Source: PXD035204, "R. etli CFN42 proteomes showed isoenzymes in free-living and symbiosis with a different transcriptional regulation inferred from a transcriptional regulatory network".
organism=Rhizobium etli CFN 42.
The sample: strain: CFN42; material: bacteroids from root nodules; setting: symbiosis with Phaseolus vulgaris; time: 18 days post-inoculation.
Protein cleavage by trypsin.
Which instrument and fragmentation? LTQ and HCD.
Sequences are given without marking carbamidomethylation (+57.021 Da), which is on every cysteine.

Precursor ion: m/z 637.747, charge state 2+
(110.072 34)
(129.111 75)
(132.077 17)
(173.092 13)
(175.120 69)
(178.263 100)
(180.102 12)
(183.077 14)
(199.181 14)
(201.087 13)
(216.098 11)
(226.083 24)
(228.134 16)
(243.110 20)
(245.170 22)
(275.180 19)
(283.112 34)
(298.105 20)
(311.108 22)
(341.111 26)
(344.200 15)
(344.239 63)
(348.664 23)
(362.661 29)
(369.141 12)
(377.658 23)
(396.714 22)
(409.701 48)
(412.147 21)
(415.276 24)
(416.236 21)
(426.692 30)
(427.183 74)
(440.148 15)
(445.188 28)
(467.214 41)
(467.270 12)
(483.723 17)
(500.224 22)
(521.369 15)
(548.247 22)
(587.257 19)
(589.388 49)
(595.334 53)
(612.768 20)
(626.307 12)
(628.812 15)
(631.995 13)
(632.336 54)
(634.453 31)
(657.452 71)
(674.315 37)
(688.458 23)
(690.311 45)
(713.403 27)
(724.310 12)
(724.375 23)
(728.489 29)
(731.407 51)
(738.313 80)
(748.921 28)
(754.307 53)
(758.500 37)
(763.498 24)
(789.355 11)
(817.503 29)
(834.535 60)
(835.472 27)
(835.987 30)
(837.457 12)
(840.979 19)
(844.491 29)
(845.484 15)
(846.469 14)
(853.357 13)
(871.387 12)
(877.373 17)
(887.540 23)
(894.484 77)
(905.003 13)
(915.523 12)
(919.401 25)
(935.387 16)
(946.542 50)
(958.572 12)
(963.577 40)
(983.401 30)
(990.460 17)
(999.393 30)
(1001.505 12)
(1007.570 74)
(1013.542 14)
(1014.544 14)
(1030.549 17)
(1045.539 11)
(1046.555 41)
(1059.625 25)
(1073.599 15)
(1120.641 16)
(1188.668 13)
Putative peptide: SGMGGMPM(ox)M(ox)GMR, less likely; or SGMGGMPMM(ox)GM(ox)R, less likely; or SGMGGMPM(ox)MGM(ox)R, less likely; or SGMGGM(ox)PMM(ox)GMR, less likely
The fragments leave the site open.
Marked peaks, taking the likeliest candidate: y1 (175.120) | y6 (754.307) | y6-CH4SO (690.311) | y9 (999.393) | y6++ (377.658) | y9-CH4SO (935.387) | y6-NH3++ (369.141)